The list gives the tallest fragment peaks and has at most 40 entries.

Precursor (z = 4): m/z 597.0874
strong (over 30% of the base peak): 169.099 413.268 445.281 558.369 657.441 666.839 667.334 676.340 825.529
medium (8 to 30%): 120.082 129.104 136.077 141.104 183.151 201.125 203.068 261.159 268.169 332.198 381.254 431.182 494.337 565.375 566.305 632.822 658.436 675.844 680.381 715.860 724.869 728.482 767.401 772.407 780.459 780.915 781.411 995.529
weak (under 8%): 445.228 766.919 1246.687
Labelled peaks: 261.159: y2+ +NK, 332.198: y3+ +A, 445.281: y4+ +L, 558.369: y5+ +L, 657.441: y6+ +V, 728.482: y7+ +A, 825.529: y8+ +P, 413.268: y8++, 203.068: b2+ +SD, 431.182: b4+ +LD, 995.529: b9+, 675.844: b13++, 780.915: b15++ +PI, 129.104: y1-H2O+, 666.839: b13-H2O++, 667.334: b13-NH3++, 715.860: b14-NH3++, 772.407: b15-NH3++, 141.104: int PA-CO, 169.099: int PA, 268.169: int PAV, 381.254: int IPAV, 494.337: int PAVLL, 565.375: int PAVLLA, 781.411: b15++ M+1
Call: SDLDSKVHLPNGSPIPAVLLANK 0.90
Chemical formula: C106H177N29O33; Theoretical neutral mass: 2384.3064 Da; Precursor error: +5.9 ppm; Intensity explained: 80%; Bond coverage: 11 of 22; Organism: Homo sapiens; Precursor neutral mass: 2384.320 Da; Order not fixed by the main ion series: S1-D2, L3-D4, S5-L9, P10-S13, P14-I15, N22-K23

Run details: This one is from Homo sapiens. The enzyme used for digestion was trypsin. How were the ions fragmented? By HCD.